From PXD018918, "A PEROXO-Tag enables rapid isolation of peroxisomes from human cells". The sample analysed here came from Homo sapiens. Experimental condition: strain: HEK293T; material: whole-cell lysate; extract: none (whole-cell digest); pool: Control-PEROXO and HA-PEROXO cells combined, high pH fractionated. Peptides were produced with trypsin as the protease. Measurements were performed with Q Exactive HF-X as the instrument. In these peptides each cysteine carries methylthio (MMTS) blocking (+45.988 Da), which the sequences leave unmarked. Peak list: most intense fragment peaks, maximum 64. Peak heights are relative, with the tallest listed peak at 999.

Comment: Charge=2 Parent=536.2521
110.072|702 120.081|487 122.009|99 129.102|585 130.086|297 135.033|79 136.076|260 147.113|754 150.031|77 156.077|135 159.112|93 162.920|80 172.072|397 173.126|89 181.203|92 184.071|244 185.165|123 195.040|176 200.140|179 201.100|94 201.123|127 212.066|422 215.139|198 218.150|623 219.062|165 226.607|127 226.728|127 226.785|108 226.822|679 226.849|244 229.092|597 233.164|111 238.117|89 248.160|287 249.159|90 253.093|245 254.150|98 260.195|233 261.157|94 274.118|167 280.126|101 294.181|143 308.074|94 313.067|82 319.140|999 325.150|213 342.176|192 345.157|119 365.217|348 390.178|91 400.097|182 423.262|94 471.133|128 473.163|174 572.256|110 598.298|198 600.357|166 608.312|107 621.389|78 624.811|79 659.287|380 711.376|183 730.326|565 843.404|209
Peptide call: NNLASCYLK [almost certain, 99%]
Molecular formula: C45H74N12O14S2; Calculated monoisotopic mass: 1070.4889 Da; Error: +0.7 ppm; Matched intensity: 36%; Measured neutral mass: 1070.490 Da; Order taken from the database: none
Peak assignments:
m/z 129.102: y1-H2O
m/z 130.086: y1-NH3
m/z 136.076: immonium Y
m/z 147.113: y1
m/z 201.100: a2
m/z 212.066: b2-NH3
m/z 229.092: b2
m/z 260.195: y2
m/z 308.074: internal ASC
m/z 325.150: b3-NH3
m/z 342.176: b3
m/z 400.097: internal SCY
m/z 423.262: y3
m/z 471.133: internal ASCY
m/z 572.256: y4
m/z 659.287: y5
m/z 730.326: y6
m/z 843.404: y7